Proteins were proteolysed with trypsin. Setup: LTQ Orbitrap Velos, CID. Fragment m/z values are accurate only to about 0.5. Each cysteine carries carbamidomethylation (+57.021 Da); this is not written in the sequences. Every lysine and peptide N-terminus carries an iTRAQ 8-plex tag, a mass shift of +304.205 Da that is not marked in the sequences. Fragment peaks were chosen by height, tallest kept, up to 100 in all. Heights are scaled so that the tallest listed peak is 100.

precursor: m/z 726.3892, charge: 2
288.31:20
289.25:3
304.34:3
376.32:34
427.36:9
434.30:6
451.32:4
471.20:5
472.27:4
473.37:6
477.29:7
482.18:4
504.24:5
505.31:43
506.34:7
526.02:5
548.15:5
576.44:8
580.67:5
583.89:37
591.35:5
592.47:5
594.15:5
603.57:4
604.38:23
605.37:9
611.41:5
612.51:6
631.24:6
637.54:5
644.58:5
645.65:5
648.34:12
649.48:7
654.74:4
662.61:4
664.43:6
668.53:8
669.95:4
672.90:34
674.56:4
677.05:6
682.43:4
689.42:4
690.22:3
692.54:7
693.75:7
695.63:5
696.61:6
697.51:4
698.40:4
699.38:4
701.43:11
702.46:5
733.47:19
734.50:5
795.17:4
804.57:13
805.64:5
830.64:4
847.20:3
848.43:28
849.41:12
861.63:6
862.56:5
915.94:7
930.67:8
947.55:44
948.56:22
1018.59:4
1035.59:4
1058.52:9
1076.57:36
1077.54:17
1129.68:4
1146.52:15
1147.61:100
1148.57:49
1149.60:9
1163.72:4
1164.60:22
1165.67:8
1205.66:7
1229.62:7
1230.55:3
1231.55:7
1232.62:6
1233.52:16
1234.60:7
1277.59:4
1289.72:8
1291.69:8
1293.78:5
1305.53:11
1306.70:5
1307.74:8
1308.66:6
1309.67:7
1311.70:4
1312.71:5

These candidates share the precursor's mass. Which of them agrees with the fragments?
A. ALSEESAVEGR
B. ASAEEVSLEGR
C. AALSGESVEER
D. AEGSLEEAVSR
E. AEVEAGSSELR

E, namely AEVEAGSSELR. Number of matched b and y ions: 5 for A, 3 for B, 6 for C, 7 for D and 16 for E.

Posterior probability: 90%
Peak labels: 288.31 (y2 +LR) | 504.24 (y4 +SE) | 591.35 (y5 +S) | 648.34 (y6 +G) | 848.43 (y8 +EA) | 947.55 (y9 +V) | 1076.57 (y10 +E) | 376.32 (b1 +A) | 505.31 (b2 +E) | 604.38 (b3 +V) | 733.47 (b4 +E) | 804.57 (b5 +A) | 861.63 (b6 +G) | 948.56 (b7 +S) | 1035.59 (b8 +S) | 1164.60 (b9 +E) | 701.43 (y7-H2O) | 1058.52 (y10-H2O) | 1146.52 (b9-H2O) | 477.29 (a2) | 576.44 (a3) | 506.34 (b2 isotope) | 605.37 (b3 isotope) | 734.50 (b4 isotope) | 805.64 (b5 isotope) | 849.41 (y8 isotope) | 1077.54 (y10 isotope) | 1165.67 (b9 isotope)